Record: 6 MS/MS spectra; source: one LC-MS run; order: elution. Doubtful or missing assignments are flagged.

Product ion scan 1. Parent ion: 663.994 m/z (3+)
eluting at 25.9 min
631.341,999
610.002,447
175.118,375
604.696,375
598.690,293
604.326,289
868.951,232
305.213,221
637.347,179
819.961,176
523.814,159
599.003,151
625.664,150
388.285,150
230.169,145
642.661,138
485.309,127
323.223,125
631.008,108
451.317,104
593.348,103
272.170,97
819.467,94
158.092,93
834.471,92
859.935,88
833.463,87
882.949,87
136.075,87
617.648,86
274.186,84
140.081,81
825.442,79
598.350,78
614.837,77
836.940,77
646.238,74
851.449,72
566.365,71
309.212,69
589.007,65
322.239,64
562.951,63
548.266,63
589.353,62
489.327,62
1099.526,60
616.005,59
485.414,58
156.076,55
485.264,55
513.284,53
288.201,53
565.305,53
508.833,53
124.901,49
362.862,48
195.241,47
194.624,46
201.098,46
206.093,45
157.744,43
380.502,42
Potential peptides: unidentified

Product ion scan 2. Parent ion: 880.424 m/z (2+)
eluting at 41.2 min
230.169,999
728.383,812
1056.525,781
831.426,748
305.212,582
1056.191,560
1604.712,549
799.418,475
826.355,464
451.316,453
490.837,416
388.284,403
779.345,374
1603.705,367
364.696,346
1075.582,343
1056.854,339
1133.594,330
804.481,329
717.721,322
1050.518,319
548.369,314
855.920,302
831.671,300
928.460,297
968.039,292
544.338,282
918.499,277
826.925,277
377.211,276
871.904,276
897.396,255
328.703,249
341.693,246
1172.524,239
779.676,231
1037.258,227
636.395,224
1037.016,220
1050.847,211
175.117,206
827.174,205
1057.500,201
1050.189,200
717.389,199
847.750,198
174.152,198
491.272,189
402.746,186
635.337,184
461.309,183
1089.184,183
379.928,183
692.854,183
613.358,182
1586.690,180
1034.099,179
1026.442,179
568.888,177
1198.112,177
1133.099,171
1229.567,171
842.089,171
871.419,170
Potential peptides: no reliable match

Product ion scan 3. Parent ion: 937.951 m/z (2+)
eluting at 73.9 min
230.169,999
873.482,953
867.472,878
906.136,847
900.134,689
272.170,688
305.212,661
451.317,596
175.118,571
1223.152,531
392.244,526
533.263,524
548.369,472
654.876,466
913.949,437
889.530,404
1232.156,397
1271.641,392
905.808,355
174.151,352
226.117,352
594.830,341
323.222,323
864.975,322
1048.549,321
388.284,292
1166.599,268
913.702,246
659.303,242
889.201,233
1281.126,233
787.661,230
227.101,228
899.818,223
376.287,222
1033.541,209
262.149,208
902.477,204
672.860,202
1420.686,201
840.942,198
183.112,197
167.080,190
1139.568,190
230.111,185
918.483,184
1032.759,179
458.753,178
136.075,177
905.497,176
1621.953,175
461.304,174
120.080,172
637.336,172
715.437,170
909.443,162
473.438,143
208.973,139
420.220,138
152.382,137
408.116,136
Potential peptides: no peptide assigned

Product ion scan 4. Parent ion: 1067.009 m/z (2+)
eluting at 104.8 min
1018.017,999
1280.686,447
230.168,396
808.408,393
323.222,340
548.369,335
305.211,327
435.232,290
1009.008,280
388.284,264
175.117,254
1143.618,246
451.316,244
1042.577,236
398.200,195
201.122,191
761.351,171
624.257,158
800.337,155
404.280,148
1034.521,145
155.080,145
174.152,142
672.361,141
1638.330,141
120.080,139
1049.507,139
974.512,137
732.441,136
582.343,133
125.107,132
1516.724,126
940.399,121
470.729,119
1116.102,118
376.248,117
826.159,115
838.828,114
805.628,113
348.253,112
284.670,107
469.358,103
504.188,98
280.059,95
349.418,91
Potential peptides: unknown

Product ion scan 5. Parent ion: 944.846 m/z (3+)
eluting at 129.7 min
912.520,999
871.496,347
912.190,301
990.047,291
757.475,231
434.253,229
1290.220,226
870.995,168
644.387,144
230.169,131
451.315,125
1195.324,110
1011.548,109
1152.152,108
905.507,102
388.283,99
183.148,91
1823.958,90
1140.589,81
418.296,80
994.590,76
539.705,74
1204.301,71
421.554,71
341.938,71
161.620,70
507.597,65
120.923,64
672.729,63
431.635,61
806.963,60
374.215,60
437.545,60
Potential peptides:
* (tmtpro)-EPLIPAS(ph)PK(tmtpro)AEPIWELPTR	90%
Modified residues: a TMTpro tag on the N-terminus, phosphorylation on S7 and a TMTpro tag on K9 | Formula: C116[13C]14H209N26[15N]4O37P | Matched intensity: 36% | From protein: FH1/FH2 domain-containing protein 1 (FHOD1, Q9Y613) | Organism: Homo sapiens
Annotation:
912.520,999 [?]
871.496,347 [y12^2 isotope]
912.190,301 [p-H3PO4^3]
990.047,291 [?]
757.475,231 [b4]
434.253,229 [b1]
1290.220,226 [?]
870.995,168 [y12^2]
644.387,144 [b3]
230.169,131 [?]
451.315,125 [?]
1195.324,110 [?]
1011.548,109 [y8]
1152.152,108 [?]
905.507,102 [y13-H3PO4^2]
388.283,99 [?]
183.148,91 [?]
1823.958,90 [?]
1140.589,81 [y9]
418.296,80 [?]
994.590,76 [b7-H3PO4]
539.705,74 [?]
1204.301,71 [?]
421.554,71 [?]
341.938,71 [?]
161.620,70 [?]
507.597,65 [?]
120.923,64 [?]
672.729,63 [?]
431.635,61 [?]
806.963,60 [?]
374.215,60 [?]
437.545,60 [?]

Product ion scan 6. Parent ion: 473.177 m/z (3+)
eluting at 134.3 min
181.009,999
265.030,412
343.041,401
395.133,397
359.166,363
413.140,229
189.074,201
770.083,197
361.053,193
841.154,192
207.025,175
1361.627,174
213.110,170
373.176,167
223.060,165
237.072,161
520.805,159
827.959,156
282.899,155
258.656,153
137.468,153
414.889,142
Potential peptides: not identified

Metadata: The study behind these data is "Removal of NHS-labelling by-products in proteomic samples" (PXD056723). The study covers Homo sapiens and Bos taurus. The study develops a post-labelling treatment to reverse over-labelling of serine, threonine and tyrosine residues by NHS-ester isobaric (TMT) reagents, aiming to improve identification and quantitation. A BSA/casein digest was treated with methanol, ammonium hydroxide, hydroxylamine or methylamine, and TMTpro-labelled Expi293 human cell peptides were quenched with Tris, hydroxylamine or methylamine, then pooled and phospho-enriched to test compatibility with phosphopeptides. The sample: strain: Expi293; material: cell line tryptic peptides; treatment: pooled quench conditions; extract: phosphopeptide enriched (Zr IMAC); pooled channels: Tris, hydroxylamine, methylamine quench. Protein digestion was performed with trypsin. Recorded with HCD fragmentation (instrument: Orbitrap Ascend).